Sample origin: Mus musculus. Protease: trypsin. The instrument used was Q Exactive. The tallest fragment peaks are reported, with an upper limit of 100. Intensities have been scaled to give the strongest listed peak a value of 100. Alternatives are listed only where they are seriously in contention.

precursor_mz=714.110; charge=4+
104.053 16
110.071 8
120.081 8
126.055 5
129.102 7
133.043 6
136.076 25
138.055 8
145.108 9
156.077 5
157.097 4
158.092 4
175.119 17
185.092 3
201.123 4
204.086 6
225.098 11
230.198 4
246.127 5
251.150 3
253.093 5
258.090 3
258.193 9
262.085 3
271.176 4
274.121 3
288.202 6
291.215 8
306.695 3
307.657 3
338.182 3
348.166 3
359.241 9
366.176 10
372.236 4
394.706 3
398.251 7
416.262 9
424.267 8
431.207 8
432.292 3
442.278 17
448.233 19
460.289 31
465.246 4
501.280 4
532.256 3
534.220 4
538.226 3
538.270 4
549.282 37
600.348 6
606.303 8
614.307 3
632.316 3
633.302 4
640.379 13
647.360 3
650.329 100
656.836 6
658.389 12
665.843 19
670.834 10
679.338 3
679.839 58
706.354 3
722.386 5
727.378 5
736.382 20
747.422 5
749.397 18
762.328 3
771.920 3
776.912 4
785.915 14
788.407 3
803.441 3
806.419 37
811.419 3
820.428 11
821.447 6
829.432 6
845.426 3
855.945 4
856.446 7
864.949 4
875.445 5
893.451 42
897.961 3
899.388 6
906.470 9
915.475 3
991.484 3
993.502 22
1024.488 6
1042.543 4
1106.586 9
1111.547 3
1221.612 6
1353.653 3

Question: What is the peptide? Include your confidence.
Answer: [+144.1021]-LTTPTYGDLN[+0.9840]HLVSATMSGVTTC[+57.0215]LR
Confidence: high, 98%
Other possibilities: none in contention

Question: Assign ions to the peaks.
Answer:
104.053  imm M
110.071  imm H
129.102  internal GV-CO
133.043  imm C(cam)
136.076  imm Y
145.108  tag ion
157.097  internal GV
158.092  y1-NH3
175.119  y1
201.123  internal VT
225.098  internal N[+0.9840]H-CO
230.198  a1
246.127  internal C[+57.0215]L-CO
251.150  internal HL
253.093  internal N[+0.9840]H
258.193  b1
262.085  internal TC[+57.0215]
271.176  y2-NH3
274.121  internal C[+57.0215]L
288.202  y2
359.241  b2
366.176  internal LN[+0.9840]H
394.706  y7-H2O++
431.207  y3-NH3
432.292  a3
442.278  b3-H2O
448.233  y3
460.289  b3
465.246  internal N[+0.9840]HLV
532.256  y4-NH3
534.220  internal PTYGD
549.282  y4
632.316  y5-H2O
633.302  y5-NH3
640.379  b5-H2O
650.329  y5
658.389  b5
670.834  b11-H2O++
679.839  b11++
727.378  b12-H2O++
736.382  b12++
749.397  y6
776.912  b13-H2O++
785.915  b13++
788.407  y7-H2O
803.441  b6-H2O
806.419  y7
820.428  b14-H2O++
821.447  b6
829.432  b14++
855.945  b15-H2O++
856.446  b15-H2O++ isotope
864.949  b15++
875.445  y8-H2O
893.451  y8
906.470  b16-H2O++
915.475  b16++
993.502  b8
1024.488  y9
1106.586  b9
1221.612  b10

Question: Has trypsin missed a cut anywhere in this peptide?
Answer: The peptide contains none.

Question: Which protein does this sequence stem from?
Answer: Tubulin beta-4A chain (Tubb4a, Q9D6F9), residues 217 to 241; the same sequence is also encoded elsewhere (other genes: 4).

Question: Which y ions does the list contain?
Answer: y1, y2, y3, y4, y5, y6, y7, y8 and y9.